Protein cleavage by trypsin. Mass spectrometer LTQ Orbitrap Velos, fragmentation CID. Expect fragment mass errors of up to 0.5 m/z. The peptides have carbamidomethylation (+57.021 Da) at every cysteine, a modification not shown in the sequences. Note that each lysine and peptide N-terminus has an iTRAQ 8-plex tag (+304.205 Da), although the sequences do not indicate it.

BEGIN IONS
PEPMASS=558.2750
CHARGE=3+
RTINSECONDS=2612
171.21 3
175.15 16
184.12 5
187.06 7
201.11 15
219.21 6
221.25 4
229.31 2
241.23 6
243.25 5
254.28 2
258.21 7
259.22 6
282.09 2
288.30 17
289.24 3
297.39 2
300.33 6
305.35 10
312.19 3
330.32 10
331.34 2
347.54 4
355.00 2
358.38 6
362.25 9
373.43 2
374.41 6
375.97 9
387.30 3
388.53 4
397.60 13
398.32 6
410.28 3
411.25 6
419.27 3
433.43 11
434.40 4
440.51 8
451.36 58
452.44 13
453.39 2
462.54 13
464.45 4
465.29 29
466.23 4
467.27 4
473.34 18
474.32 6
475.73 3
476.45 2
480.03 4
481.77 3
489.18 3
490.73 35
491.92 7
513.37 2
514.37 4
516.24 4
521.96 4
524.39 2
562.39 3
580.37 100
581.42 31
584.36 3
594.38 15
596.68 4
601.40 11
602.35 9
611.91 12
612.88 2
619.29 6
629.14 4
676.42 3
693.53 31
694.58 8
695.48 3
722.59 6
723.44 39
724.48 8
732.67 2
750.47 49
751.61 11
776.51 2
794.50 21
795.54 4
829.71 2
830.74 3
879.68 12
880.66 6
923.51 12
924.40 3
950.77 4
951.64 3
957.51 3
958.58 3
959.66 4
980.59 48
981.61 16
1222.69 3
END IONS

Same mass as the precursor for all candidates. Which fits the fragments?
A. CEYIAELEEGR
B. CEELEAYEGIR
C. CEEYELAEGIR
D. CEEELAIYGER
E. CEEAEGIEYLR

E = CEEAEGIEYLR. Matches (b and y ions) = 4 for A, 10 for B, 8 for C, 9 for D and 19 for E.

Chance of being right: 0.99
Peak identities:
m/z 580.37: y(4)
m/z 451.36: y(3)
m/z 750.47: y(6)
m/z 980.59: b(6)
m/z 723.44: b(3)
m/z 490.73: b(6)++
m/z 581.42: y(4) M+1
m/z 693.53: y(5) or b(9)++
m/z 465.29: b(1)
m/z 794.50: b(4)
m/z 288.30: y(2)
m/z 981.61: b(6) M+1
m/z 175.15: y(1)
m/z 594.38: b(2)
m/z 452.44: y(3) M+1
m/z 462.54: b(5)++
m/z 611.91: b(8)++
m/z 879.68: y(7)
m/z 923.51: b(5)
m/z 751.61: y(6) M+1
m/z 433.43: y(3)-H2O
m/z 362.25: b(3)++
m/z 375.97: y(6)++
m/z 724.48: b(3) M+1
m/z 440.51: y(7)++
m/z 880.66: y(7) M+1
m/z 795.54: b(4) M+1
m/z 466.23: b(1) M+1
m/z 562.39: y(4)-H2O
m/z 924.40: b(5) M+1
m/z 1222.69: b(8)